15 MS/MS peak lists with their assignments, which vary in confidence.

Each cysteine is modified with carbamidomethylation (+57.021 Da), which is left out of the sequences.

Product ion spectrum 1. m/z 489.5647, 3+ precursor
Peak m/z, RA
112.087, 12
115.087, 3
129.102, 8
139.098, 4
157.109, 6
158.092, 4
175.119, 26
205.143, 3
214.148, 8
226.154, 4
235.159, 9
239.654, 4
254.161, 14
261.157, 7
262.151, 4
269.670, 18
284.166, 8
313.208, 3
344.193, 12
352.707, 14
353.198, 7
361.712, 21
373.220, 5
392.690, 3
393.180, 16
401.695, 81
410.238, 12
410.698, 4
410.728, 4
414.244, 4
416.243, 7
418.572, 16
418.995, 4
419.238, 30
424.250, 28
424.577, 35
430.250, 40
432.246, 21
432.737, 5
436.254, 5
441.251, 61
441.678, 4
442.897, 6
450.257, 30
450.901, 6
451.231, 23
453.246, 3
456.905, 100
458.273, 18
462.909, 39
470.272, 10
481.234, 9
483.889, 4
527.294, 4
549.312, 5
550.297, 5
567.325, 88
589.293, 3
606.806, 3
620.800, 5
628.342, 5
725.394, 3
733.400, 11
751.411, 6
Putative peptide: RRRS(+79.97)PS(+79.97)PPPTR - near certain
Modifications: phosphorylation on S4 and phosphorylation on S6; Molecular formula: C54H97N23O21P2; Bond coverage: 6 of 10; Taxon: Homo sapiens
Fragment annotation: 175.12 (y1), 373.22 (y3), 470.27 (y4), 567.33 (y5), 284.17 (y5^2), 313.21 (b2), 157.11 (b2^2), 235.16 (b3^2), 158.09 (y1-NH3), 453.25 (y4-NH3), 549.31 (y5-H2O), 550.30 (y5-NH3), 733.40 (y7-H3PO4), 606.81 (y10-H3PO4^2), 226.15 (b3-H2O^2), 269.67 (b4-H3PO4^2), 401.70 (b6-H3PO4^2), 441.68 (b6-H2O^2), 456.91 (precursor-H3PO4^3), 483.89 (precursor-NH3^3), 112.09 (imm(R-NH3))

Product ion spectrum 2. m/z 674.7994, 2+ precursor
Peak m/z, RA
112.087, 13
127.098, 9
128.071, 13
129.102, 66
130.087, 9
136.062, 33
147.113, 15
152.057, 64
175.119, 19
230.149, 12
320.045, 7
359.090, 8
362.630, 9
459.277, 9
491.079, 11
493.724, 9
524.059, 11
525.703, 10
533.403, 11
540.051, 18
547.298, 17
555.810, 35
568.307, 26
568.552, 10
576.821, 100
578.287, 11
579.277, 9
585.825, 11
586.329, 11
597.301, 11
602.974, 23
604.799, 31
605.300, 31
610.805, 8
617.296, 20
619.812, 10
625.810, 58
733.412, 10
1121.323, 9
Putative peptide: not identified

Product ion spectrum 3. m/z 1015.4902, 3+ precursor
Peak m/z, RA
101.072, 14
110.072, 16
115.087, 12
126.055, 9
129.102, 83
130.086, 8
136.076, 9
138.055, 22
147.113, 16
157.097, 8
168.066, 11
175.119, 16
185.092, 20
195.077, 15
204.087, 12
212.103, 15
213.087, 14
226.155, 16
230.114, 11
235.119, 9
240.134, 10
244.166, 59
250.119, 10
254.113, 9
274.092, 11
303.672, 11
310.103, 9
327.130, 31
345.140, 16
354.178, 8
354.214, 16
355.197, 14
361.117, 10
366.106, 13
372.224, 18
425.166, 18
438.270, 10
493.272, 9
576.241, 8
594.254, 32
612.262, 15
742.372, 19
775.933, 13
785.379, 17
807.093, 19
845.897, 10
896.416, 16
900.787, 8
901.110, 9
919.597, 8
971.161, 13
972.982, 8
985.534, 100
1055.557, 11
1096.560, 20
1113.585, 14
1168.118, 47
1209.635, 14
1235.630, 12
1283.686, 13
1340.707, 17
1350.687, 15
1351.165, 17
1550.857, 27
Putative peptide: no reliable match

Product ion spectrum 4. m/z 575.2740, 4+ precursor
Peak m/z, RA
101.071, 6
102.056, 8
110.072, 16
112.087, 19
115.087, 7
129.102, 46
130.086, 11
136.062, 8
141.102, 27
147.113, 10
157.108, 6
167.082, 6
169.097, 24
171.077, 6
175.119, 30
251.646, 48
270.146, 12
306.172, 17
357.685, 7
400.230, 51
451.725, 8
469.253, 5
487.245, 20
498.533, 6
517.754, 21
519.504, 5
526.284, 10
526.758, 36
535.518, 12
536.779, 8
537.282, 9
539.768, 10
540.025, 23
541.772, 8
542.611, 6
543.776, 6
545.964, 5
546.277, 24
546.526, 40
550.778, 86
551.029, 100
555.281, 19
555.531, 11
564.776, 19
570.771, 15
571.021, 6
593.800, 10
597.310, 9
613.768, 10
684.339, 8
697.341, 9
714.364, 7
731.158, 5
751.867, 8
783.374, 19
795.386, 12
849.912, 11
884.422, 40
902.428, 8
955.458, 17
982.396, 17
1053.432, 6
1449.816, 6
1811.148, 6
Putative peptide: TRRQS(+79.97)SGSATNVASTPDNRGR - toss-up; T(+79.97)RRQSSGSATNVASTPDNRGR - long shot
The doubt is over which residue is modified.
Taxon: Homo sapiens
Fragment annotation for the first candidate: 175.12 (y1), 130.09 (y3^3), 251.65 (y4^2), 714.36 (y6), 357.69 (y6^2), 451.73 (y8^2), 487.25 (y9^2), 536.78 (y10^2), 593.80 (y11^2), 751.87 (y15^2), 795.39 (y16^2), 613.77 (b11^2), 157.11 (y1-H2O), 697.34 (y6-NH3), 306.17 (b5-H3PO4^2), 564.78 (b11-H3PO4^2), 849.91 (b17-H3PO4^2), 550.78 (precursor-H3PO4^4), 570.77 (precursor-H2O^4), 571.02 (precursor-NH3^4), 101.07 (imm(Q)), 112.09 (imm(R-NH3)), 537.28 (y10^2 isotope), 551.03 (precursor-H3PO4^4 isotope)

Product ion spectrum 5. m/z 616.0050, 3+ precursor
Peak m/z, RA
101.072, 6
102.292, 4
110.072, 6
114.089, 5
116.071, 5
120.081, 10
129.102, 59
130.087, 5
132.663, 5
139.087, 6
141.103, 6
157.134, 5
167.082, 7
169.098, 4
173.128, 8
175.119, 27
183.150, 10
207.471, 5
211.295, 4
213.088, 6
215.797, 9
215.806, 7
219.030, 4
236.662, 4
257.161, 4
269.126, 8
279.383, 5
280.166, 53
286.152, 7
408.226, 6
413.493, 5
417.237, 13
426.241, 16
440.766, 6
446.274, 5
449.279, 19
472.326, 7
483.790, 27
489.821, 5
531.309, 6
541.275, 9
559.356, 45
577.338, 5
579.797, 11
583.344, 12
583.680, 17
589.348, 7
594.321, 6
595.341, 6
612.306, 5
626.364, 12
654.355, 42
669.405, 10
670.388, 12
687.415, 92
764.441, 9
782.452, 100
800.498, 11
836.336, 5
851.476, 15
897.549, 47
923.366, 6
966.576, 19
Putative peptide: ERSPALKS(+79.97)PLQSVVVR - near certain
Modifications: phosphorylation on S8; Molecular formula: C77H137N24O26P; Bond coverage: 10 of 15; Taxon: Homo sapiens
Fragment annotation: 175.12 (y1), 472.33 (y4), 236.66 (y4^2), 559.36 (y5), 687.42 (y6), 800.50 (y7), 897.55 (y8), 449.28 (y8^2), 286.15 (b2), 541.28 (b5), 654.36 (b6), 782.45 (b7), 257.16 (y2-NH3), 669.41 (y6-H2O), 670.39 (y6-NH3), 440.77 (y8-NH3^2), 966.58 (y9-H3PO4), 483.79 (y9-H3PO4^2), 269.13 (b2-NH3), 764.44 (b7-H2O), 851.48 (b8-H3PO4), 426.24 (b8-H3PO4^2), 531.31 (b10-H3PO4^2), 595.34 (b11-H3PO4^2), 626.36 (a6), 583.34 (precursor-H3PO4^3), 141.10 (internal PA-CO), 169.10 (internal PA), 101.07 (imm(Q)), 583.68 (precursor-H3PO4^3 isotope)

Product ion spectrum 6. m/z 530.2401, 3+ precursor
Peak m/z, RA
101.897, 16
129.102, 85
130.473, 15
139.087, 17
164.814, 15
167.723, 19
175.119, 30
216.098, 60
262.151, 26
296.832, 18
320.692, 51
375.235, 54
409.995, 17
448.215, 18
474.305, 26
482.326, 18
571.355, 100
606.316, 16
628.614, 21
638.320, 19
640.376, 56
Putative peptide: no confident match

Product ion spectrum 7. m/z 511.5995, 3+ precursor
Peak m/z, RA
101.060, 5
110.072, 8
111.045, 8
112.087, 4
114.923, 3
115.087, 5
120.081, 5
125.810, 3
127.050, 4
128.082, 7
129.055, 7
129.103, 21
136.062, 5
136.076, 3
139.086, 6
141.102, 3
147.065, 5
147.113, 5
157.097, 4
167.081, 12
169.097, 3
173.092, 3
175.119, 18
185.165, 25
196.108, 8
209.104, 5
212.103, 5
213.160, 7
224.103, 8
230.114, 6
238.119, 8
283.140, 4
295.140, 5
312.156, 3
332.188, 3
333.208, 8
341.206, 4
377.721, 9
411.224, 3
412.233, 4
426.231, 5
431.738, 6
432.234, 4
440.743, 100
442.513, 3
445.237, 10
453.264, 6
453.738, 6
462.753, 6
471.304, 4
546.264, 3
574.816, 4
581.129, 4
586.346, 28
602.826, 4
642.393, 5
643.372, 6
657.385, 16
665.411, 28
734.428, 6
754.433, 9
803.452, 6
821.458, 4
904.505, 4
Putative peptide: LVGATATSS(+79.97)PPPKAR - very likely
Modifications: phosphorylation on S9; Molecular formula: C63H110N19O23P; Bond coverage: 5 of 14; Taxon: Homo sapiens
Fragment annotation: 175.12 (y1), 471.30 (y4), 665.41 (y6), 333.21 (y6^2), 546.26 (y10^2), 213.16 (b2), 734.43 (y7-H3PO4), 821.46 (y8-H3PO4), 185.17 (a2), 212.10 (internal GAT-H2O), 230.11 (internal GAT), 112.09 (imm(R-NH3))

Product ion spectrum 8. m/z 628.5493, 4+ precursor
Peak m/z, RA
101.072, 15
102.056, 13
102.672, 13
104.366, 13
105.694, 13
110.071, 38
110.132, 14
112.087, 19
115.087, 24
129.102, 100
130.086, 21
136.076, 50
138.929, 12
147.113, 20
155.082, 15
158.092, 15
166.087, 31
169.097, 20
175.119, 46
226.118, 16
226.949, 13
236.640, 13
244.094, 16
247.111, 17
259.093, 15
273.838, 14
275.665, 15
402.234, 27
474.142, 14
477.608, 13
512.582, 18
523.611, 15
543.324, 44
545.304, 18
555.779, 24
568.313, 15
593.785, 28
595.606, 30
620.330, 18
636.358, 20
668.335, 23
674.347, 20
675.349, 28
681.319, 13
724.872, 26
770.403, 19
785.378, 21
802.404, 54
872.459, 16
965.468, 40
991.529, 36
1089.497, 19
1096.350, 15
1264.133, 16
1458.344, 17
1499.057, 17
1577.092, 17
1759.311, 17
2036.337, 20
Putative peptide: none found

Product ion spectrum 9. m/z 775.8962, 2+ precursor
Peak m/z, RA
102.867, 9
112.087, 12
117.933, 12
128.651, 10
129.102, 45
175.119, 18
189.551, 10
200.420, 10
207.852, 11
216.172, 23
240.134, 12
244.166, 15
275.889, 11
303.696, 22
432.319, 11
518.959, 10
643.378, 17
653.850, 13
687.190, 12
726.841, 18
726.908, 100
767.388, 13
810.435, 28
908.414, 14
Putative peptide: not identified

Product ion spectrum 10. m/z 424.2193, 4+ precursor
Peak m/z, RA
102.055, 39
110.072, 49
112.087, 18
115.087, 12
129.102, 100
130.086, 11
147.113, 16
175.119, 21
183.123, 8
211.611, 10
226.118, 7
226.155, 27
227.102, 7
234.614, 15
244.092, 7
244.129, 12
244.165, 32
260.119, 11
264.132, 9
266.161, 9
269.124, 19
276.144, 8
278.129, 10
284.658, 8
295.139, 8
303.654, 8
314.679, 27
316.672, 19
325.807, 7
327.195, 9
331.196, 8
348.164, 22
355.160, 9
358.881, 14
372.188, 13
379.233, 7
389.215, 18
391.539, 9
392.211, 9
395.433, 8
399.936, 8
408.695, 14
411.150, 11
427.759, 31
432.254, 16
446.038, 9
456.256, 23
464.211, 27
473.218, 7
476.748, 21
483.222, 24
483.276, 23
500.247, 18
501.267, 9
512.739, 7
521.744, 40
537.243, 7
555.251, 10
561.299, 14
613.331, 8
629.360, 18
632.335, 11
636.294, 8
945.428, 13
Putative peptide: KDQQLEPKKS(+79.97)TSPK - likely; KDQQLEPKKST(+79.97)SPK - long shot; KDQQLEPKKSTS(+79.97)PK - long shot
The doubt is over which residue is modified.
Taxon: Homo sapiens
Fragment annotation for the first candidate: 147.11 (y1), 244.17 (y2), 331.20 (y3), 476.75 (y8^2), 244.13 (b2), 372.19 (b3), 500.25 (b4), 613.33 (b5), 129.10 (y1-H2O), 130.09 (y1-NH3), 226.16 (y2-H2O), 501.27 (y5-H3PO4), 629.36 (y6-H3PO4), 379.23 (y7-H3PO4^2), 427.76 (y8-H3PO4^2), 226.12 (b2-H2O), 227.10 (b2-NH3), 355.16 (b3-NH3), 483.22 (b4-NH3), 102.06 (imm(E))

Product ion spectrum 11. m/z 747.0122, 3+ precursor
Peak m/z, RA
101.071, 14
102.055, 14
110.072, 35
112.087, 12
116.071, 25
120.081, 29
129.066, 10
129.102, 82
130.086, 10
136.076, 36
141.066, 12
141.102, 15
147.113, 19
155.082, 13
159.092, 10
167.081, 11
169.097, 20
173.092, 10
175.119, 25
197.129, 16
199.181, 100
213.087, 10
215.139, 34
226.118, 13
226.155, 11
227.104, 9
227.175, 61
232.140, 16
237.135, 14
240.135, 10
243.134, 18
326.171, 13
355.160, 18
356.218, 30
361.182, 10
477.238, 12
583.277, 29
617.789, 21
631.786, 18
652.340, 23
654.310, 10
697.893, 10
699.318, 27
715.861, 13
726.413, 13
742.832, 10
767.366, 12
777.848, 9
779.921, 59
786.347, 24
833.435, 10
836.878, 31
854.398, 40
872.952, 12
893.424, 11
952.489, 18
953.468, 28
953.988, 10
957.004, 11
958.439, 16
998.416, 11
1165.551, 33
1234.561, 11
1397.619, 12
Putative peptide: LLELTSSYS(+79.97)PDVSDYKEGR - near certain
Modifications: phosphorylation on S9; Molecular formula: C94H148N23O38P; Bond coverage: 10 of 18; Taxon: Homo sapiens
Fragment annotation: 175.12 (y1), 232.14 (y2), 361.18 (y3), 652.34 (y5), 767.37 (y6), 854.40 (y7), 953.47 (y8), 477.24 (y8^2), 1165.55 (y10), 583.28 (y10^2), 227.18 (b2), 356.22 (b3), 1234.56 (y11-H3PO4), 617.79 (y11-H3PO4^2), 699.32 (y12-H3PO4^2), 742.83 (y13-H3PO4^2), 786.35 (y14-H3PO4^2), 836.88 (y15-H3PO4^2), 893.42 (y16-H3PO4^2), 998.42 (y17-NH3^2), 199.18 (a2), 197.13 (internal LT-H2O), 213.09 (internal PD), 215.14 (internal LT), 243.13 (internal LE), 102.06 (imm(E)), 112.09 (imm(R-NH3)), 136.08 (imm(Y))

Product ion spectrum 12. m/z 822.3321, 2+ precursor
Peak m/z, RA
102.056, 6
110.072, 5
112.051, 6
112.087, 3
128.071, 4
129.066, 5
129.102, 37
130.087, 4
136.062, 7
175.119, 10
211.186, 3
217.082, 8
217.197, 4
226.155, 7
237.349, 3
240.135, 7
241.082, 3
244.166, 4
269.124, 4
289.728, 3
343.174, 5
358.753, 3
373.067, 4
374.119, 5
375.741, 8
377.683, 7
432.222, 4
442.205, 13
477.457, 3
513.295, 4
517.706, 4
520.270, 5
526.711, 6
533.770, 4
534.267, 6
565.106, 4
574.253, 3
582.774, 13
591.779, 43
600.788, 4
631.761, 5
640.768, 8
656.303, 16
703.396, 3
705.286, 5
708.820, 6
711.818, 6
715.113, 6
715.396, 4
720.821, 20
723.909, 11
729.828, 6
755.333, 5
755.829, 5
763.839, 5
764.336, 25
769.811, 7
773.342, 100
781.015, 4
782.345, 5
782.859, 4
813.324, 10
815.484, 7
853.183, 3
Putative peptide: unknown

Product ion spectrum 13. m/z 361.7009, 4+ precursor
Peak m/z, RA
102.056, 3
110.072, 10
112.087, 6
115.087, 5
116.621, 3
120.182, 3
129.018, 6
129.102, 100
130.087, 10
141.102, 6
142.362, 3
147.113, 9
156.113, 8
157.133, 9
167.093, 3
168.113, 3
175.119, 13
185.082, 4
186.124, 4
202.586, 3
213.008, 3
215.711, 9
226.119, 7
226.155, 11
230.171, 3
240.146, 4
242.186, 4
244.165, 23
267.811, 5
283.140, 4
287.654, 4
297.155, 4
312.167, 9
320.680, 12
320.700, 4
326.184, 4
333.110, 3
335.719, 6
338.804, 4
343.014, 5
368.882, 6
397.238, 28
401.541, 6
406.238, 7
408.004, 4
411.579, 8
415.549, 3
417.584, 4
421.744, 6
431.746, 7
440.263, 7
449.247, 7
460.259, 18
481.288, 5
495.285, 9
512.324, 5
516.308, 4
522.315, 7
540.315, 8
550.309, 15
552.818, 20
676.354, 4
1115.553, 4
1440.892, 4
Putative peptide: LKGKGS(+79.97)PRPQAPK - near certain
Modifications: phosphorylation on S6; Molecular formula: C60H107N20O19P; Bond coverage: 5 of 12; Taxon: Homo sapiens
Fragment annotation: 147.11 (y1), 244.17 (y2), 540.32 (y5), 397.24 (y7^2), 401.54 (y11^3), 242.19 (b2), 129.10 (y1-H2O), 130.09 (y1-NH3), 226.16 (y2-H2O), 431.75 (y8-H3PO4^2), 460.26 (y9-H3PO4^2), 552.82 (y11-H3PO4^2), 141.10 (b3-H2O^2), 516.31 (b10-H3PO4^2), 297.16 (internal PQA), 550.31 (internal PRPQA), 112.09 (imm(R-NH3))

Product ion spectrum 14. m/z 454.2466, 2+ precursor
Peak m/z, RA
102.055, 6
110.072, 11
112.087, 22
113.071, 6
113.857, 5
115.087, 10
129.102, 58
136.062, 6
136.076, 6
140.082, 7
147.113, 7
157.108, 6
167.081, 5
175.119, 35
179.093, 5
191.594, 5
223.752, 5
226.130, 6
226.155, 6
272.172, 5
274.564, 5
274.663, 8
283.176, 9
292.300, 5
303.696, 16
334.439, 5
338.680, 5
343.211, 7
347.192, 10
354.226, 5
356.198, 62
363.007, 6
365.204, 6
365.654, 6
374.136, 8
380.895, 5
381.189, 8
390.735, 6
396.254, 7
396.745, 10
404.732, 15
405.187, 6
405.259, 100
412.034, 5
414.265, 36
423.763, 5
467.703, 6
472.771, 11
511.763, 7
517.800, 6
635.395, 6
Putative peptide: unidentified

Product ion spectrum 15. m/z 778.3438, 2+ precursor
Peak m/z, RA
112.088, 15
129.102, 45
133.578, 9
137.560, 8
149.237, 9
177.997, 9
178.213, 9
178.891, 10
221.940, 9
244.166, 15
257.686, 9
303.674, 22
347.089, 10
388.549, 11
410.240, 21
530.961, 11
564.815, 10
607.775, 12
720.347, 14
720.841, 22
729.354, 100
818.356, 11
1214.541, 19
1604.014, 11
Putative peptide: unknown

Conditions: The analysed material came from Homo sapiens. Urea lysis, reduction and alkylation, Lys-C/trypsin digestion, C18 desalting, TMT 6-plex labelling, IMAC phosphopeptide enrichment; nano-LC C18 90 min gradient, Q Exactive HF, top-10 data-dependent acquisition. The data come from Q Exactive HF.